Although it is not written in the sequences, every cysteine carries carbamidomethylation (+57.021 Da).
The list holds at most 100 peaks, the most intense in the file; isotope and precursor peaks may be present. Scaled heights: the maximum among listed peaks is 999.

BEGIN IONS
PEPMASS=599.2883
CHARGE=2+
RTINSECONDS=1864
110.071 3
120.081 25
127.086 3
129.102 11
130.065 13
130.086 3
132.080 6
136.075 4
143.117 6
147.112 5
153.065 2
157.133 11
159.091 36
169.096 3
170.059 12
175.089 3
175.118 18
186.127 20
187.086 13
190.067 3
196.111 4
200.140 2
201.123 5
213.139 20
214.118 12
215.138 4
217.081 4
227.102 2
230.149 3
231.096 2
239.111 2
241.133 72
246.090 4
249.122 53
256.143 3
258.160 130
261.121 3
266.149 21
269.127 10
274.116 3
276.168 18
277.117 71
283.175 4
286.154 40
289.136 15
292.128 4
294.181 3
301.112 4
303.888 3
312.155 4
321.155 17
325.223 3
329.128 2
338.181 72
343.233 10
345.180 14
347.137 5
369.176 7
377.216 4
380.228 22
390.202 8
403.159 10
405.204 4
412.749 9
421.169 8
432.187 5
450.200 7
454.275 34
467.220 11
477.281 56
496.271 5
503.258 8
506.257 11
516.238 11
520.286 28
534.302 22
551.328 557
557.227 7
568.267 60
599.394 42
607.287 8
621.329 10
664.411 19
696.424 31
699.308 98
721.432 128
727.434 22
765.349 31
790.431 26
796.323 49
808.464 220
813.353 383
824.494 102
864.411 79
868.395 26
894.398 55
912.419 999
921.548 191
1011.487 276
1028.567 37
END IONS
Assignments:
175.118 → y1
338.181 → y2
467.220 → y3
568.267 → y4
699.308 → y5
813.353 → y6
912.419 → y7
1011.487 → y8
286.154 → b2
321.155 → y2-NH3
450.200 → y3-NH3
796.323 → y6-NH3
258.160 → a2
214.118 → internal VN
231.096 → internal TE
246.090 → internal NM
329.128 → internal NMT-H2O
347.137 → internal NMT
136.075 → imm(Y)
159.091 → imm(W)
Top candidate: WVVNMTEYR
Match confidence: very strong
Close rivals: none
Modified residues: none | Formula: C54H80N14O15S | Monoisotopic mass: 1196.5648 Da | Intensity explained: 49% | Bonds covered: 8 of 8 | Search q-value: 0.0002 | Measured neutral mass: 1196.562 Da

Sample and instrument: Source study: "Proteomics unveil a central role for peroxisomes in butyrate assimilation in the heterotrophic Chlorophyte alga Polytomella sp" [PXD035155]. Species: Polytomella sp. SAG 198.80. Cleavage enzyme: trypsin. MS used: Q Exactive HF.